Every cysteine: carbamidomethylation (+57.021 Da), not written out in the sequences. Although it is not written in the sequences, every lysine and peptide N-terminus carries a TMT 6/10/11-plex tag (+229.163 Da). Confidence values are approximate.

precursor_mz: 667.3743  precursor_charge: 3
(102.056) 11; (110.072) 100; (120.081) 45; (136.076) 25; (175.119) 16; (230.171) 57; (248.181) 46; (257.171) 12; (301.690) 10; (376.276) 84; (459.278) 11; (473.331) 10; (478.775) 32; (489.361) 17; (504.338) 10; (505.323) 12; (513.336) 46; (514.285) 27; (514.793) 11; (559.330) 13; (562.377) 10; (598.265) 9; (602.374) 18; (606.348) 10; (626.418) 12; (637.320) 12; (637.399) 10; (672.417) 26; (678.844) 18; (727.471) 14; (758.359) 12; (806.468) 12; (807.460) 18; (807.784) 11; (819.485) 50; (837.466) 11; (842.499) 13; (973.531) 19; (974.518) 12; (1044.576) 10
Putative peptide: DITLFHAMDTLHK, probability 0.99
Modified residues: only the fixed ones; Chemical formula: C85[13C]8H148N20[15N]2O24S; Precursor mass error: +2.2 ppm; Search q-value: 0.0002; Protein: Metastasis-associated protein MTA1 (Mta1, Q62599); Location: 248-260; Residues whose order the peaks leave open: D1-T3
Peak labels:
* 110.072 = H immonium
* 120.081 = F immonium
* 230.171 = intact tag
* 257.171 = y(2)²⁺
* 376.276 = y(1)
* 478.775 = b(6)²⁺
* 513.336 = y(2)
* 514.285 = b(7)²⁺
* 559.330 = b(3)
* 626.418 = y(3)
* 637.320 = b(9)²⁺
* 672.417 = b(4)
* 678.844 = b(10)-H2O²⁺
* 727.471 = y(4)
* 819.485 = b(5)
* 842.499 = y(5)
* 973.531 = y(6)
* 1044.576 = y(7)

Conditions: This sample is of Rattus norvegicus origin. Experimental condition: material: adenohypophysis; multiplexed conditions: negative control and GnRH (gonadorelin) treated. Digest: trypsin. Instrument and fragmentation method: Q Exactive HF, HCD.